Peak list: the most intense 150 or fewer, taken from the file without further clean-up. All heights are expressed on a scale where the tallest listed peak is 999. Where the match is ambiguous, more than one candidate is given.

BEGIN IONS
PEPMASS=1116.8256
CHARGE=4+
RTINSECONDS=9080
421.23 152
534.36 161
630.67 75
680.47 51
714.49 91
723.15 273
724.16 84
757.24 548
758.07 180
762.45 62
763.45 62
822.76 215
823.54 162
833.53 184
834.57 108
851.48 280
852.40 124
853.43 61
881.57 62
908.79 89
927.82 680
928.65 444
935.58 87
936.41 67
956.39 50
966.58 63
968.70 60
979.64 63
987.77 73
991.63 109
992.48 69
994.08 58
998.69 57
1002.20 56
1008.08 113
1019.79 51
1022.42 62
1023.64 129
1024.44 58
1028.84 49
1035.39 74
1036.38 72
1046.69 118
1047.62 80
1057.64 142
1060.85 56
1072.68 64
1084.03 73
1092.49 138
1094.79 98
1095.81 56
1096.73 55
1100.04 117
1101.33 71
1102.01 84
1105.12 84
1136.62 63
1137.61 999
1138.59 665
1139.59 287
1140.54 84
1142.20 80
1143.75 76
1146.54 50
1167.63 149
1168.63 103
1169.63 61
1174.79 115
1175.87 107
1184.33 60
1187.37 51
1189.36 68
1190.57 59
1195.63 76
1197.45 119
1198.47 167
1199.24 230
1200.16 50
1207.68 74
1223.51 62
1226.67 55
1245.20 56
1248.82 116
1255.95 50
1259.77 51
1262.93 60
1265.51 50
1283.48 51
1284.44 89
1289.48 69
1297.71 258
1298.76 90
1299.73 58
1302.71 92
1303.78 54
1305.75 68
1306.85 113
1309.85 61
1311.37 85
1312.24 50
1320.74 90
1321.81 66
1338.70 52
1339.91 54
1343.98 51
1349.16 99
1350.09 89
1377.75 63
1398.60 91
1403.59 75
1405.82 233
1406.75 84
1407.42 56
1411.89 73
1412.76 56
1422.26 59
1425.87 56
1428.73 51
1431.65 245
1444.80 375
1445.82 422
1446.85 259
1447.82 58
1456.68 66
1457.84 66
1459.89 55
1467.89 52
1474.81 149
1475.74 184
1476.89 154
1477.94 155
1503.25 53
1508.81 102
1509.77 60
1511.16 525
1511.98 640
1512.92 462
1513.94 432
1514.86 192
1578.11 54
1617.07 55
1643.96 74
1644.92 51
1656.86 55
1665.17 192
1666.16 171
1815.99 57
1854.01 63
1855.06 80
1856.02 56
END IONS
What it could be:
  (+304.21)-MQSSIN(+0.98)GNPPLPNPFGDPNLSQPIMPIQQNVADILFVR: moderate
  (+304.21)-MQ(+0.98)SSINGNPPLPNPFGDPNLSQPIMPIQQNVADILFVR: very weak
  (+304.21)-MQSSINGN(+0.98)PPLPNPFGDPNLSQPIMPIQQNVADILFVR: very weak
These differ only in where the modification sits.
Ions assigned (best match): b8 (1137.61), y16 2+ (927.82), b8 isotope (1138.59), y13 2+ (757.24), y27 2+ (1511.16), y13 (1512.92), y13 isotope (1513.94), b11 isotope (1445.82), b11 (1444.80), b5 (851.48), y7 (833.53), y4 (534.36), y3 (421.23), b7 (1023.64), b5 isotope (852.40), y21 2+ (1197.45), y9 (1046.69), y10 (1174.79), y17 2+ (991.63), y7 isotope (834.57), y10 isotope (1175.87), y11 (1302.71), b19 2+ (1142.20), y9 isotope (1047.62), y34-H2O 2+ (1855.06), y14 (1643.96), y16 (1854.01), b6 (966.58), y6 (762.45), y11 isotope (1303.78), y14 isotope (1644.92)

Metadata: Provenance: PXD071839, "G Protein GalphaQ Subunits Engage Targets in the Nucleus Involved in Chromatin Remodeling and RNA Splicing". Sample origin: Homo sapiens. Conditions of this sample: strain: HEK293A; material: cells; extract: streptavidin pulldown of biotinylated proteins; multiplexed conditions: Galphaq(Q209L)-TurboID, Galphaq(wild type)-TurboID, TurboID-CaaX control. Proteins were digested with trypsin. Instrument and fragmentation method: Orbitrap Fusion, CID. Fragment masses are of low resolution, good to about 0.5 m/z.